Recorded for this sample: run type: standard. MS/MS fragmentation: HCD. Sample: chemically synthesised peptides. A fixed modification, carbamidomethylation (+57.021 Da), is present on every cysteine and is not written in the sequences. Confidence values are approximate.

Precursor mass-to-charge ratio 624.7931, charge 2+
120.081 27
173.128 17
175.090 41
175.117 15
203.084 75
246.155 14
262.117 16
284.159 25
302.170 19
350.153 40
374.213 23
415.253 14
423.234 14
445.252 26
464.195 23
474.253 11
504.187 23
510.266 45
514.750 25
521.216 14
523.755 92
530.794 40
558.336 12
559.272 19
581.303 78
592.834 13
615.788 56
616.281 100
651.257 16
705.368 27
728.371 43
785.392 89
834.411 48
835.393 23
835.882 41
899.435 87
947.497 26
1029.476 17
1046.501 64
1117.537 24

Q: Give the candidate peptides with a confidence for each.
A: MAFNGFASFTR
Estimated probability: 99%
Alternatives: none in contention

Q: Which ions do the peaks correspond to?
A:
- y1, 175.117
- y3, 423.234
- y4, 510.266
- y5, 581.303
- y6, 728.371
- y7, 785.392
- y8, 899.435
- y9, 1046.501
- y9++, 523.755
- y10, 1117.537
- y10++, 559.272
- b2, 203.084
- b3, 350.153
- b4, 464.195
- b5, 521.216
- y9-NH3, 1029.476
- y9-H2O++, 514.750
- b5-NH3, 504.187
- b6-NH3, 651.257
- a2, 175.090
- parent-H2O++, 615.788
- parent-NH3++, 616.281
- FN internal, 262.117
- imm(F), 120.081

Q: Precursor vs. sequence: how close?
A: Error in ppm: -3.3 (calculated m/z 624.7951).

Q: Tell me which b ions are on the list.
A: b2, b3, b4 and b5.